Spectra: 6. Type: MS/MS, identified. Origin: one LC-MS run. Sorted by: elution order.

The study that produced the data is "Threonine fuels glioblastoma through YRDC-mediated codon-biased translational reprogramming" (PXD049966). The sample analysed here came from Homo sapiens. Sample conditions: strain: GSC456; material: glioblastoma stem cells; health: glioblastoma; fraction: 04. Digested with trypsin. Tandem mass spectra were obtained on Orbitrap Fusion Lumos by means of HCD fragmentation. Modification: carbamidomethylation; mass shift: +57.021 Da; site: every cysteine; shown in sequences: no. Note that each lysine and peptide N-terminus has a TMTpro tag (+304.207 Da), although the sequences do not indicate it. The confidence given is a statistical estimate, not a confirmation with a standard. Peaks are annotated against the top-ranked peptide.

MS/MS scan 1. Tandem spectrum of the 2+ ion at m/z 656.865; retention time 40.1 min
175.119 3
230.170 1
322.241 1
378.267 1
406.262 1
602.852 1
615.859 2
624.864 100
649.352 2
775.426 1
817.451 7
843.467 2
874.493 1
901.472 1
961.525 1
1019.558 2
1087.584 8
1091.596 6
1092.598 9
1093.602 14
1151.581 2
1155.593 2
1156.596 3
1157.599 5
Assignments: y1 at 175.119 | b1 at 406.262 | y8-CH4SO at 843.467 | b5-CH4SO at 775.426 | b6-CH4SO at 874.493 | b7-CH4SO at 961.525 | a1 at 378.267 | precursor-CH4SO^2+ at 624.864
Top candidate: TM[+15.9949]ASQVSIR, 0.90

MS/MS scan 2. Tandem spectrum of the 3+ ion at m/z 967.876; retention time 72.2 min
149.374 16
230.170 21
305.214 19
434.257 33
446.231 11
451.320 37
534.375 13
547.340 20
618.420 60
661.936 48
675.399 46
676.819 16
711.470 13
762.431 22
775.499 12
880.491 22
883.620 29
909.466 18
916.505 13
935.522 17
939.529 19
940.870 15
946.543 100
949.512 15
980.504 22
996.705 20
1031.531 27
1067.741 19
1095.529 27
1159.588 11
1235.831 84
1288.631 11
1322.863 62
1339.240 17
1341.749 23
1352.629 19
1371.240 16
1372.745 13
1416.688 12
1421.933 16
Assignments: y1 at 451.320 | y2 at 883.620 | y3 at 996.705 | y4 at 1067.741 | y4^2+ at 534.375 | y6 at 1235.831 | y6^2+ at 618.420 | y7 at 1322.863 | y7^2+ at 661.936 | y8 at 1421.933 | y8^2+ at 711.470 | y9^2+ at 775.499 | b1 at 434.257 | b2 at 547.340 | b3 at 675.399 | b4 at 762.431 | b5 at 909.466 | b6 at 980.504 | b7 at 1095.529 | b9 at 1352.629 | b6-CH4SO at 916.505 | b7-CH4SO at 1031.531 | b8-CH4SO at 1159.588 | b9-CH4SO at 1288.631 | b10-CH4SO at 1416.688 | precursor-CH4SO^3+ at 946.543 | tag ion at 305.214
Top candidate: ELQSM[+15.9949]ADQEQVSPAAIKK, 0.99

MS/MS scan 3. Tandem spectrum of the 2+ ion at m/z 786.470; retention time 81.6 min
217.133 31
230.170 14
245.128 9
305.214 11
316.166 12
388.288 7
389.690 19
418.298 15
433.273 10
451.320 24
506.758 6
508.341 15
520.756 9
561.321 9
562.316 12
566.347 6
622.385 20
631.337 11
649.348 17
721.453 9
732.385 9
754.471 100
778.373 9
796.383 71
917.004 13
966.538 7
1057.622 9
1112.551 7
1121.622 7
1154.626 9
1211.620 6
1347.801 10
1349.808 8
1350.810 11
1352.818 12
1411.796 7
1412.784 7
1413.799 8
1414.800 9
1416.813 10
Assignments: y1 at 451.320 | y2 at 566.347 | b1 at 418.298 | b7 at 1121.622 | b7-CH4SO at 1057.622 | precursor-CH4SO^2+ at 754.471 | tag ion at 305.214
Top candidate: LSQM[+15.9949]ILDK, 0.90
Another precursor seems to contribute: QESM[+15.9949]PFAVVGSDKEYQVNGK (4+, m/z 786.17): y2 at 508.341 | b2 at 562.316 | y3 at 622.385 | b3 at 649.348 | y4 at 721.453 | b4 at 796.383

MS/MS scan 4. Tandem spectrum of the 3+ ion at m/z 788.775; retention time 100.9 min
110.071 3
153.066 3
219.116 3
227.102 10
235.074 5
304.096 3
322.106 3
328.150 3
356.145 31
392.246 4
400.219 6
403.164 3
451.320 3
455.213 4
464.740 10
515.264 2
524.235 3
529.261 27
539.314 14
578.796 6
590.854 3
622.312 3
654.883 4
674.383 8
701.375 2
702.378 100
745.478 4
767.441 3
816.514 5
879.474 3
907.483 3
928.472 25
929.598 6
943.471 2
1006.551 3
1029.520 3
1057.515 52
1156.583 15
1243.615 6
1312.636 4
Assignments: y1 at 451.320 | y5 at 943.471 | b4 at 745.478 | b5 at 816.514 | b6 at 929.598 | b8^2+ at 590.854 | b9^2+ at 654.883 | y5-CH4SO at 879.474 | precursor-CH4SO^3+ at 767.441 | imm H at 110.071
Top candidate: LLVDAIHNQLTDM[+15.9949]EK, 0.90

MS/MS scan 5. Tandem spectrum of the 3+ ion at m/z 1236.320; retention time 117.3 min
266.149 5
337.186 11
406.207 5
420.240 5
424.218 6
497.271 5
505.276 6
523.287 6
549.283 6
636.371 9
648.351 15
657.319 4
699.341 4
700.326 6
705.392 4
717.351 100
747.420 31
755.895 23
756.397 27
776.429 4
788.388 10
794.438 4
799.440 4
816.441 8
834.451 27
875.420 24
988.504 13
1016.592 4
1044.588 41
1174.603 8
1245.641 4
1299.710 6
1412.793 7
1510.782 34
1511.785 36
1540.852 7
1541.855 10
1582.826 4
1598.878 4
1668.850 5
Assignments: y7 at 717.351 | y8 at 788.388 | y9 at 875.420 | y10 at 988.504 | y12 at 1174.603 | y13 at 1245.641 | y16 at 1510.782 | y16^2+ at 755.895 | y18 at 1668.850 | b1 at 420.240 | b2 at 549.283 | b3 at 648.351 | b4 at 747.420 | b5 at 834.451 | b7 at 1044.588 | b10 at 1299.710 | b11 at 1412.793 | b12 at 1540.852 | y7-H2O at 699.341 | y7-NH3 at 700.326 | b5-H2O at 816.441 | a7 at 1016.592 | APP internal at 266.149 | APPA internal at 337.186 | PPAAS internal at 424.218 | PSALQ internal at 497.271 | PPAASV internal at 523.287 | y16^2+ isotope at 756.397 | y16 isotope at 1511.785 | b12 isotope at 1541.855
Top candidate: DEVVSPLPSALQGPSGSLSAPPAASVISAPPSSSSR, 0.90

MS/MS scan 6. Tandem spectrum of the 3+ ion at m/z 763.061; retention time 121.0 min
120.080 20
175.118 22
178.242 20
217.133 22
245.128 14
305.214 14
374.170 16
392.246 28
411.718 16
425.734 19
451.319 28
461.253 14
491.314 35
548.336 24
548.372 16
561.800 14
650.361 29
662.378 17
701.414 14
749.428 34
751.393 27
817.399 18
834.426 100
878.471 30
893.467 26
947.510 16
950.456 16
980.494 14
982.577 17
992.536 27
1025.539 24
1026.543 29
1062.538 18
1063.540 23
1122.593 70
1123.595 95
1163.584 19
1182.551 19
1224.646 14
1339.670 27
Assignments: y1 at 175.118 | y8 at 980.494 | y10 at 1182.551 | b4 at 751.393 | b7 at 992.536 | y15-H2O^2+ at 817.399 | tag ion at 305.214
Top candidate: AYPDVAALSDGYWVVSNR, 0.90